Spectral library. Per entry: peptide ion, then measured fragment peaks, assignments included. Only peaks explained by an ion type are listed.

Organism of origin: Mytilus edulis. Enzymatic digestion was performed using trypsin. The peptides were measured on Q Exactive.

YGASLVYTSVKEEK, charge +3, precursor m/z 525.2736
129.065 44 internal GA
129.102 426 y1-H2O
130.086 130 y1-NH3
136.075 999 imm(Y)
147.112 185 y1
173.128 127 internal SL-CO
187.106 49 internal SV
193.096 86 a2
198.087 80 internal GAS-H2O
201.122 157 internal SL
216.096 103 internal GAS
221.091 187 b2
254.148 70 internal ASL-H2O
258.144 90 y2-H2O
272.161 45 internal ASL
276.154 46 y2
329.180 62 internal GASL
387.187 83 y3-H2O
405.195 54 y3
492.252 69 b5
533.291 151 y4
573.294 48 b6-H2O
632.357 77 y5
719.391 160 y6
820.443 235 y7
965.489 52 y8-H2O
983.503 407 y8
1082.568 144 y9
Confidence in the match: confident, 99%

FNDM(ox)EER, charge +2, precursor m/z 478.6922
84.045 97 imm(E-H2O)
87.056 26 imm(N)
88.039 36 imm(D)
102.055 43 imm(E)
112.087 18 imm(R-NH3)
120.081 999 imm(F)
158.092 16 y1-NH3
175.119 97 y1
234.123 20 a2
245.093 46 b2-NH3
262.118 27 b2
282.110 14 y4-NH3^2+
304.161 80 y2
360.119 14 b3-NH3
415.192 16 y3-H2O
433.203 51 y3
516.240 84 y4-CH4SO
580.242 39 y4
631.267 142 y5-CH4SO
695.263 73 y5
745.309 116 y6-CH4SO
792.286 36 y6-NH3
809.311 50 y6
Confidence in the match: confident, 99%

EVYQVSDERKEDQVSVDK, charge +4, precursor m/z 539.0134
201.123 999 a2
229.117 184 b2
244.128 247 y2-H2O
262.139 688 y2
391.197 161 internal VYQ
444.895 192 y11^3+
448.239 895 y4
512.247 263 y13^3+
529.269 160 internal DERK
545.273 358 y14^3+
547.306 252 y5
666.836 673 y11^2+
675.362 260 y6
724.345 255 y12^2+
767.868 963 y13^2+
817.403 627 y14^2+
872.916 331 y15-NH3^2+
Confidence in the match: confident, 99%

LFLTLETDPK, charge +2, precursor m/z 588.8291
84.081 87 imm(K-NH3)
86.097 629 imm(L/I)
101.107 16 imm(K)
120.081 696 imm(F)
129.102 95 y1-H2O
130.086 33 y1-NH3
147.112 109 y1
187.143 111 internal LT-CO
197.128 53 internal LT-H2O
213.087 13 internal DP
215.138 141 internal LT
226.154 126 y2-H2O
233.164 954 a2
243.133 56 internal LE
244.165 999 y2
261.159 503 b2
341.181 11 y3-H2O
346.123 38 internal ETD
359.191 44 y3
362.207 36 internal FLT
374.243 42 b3
459.209 47 internal LETD
460.240 83 y4
475.289 18 b4
702.364 191 y6
803.412 367 y7
898.481 47 y8-H2O
916.497 380 y8
Confidence in the match: confident, 99%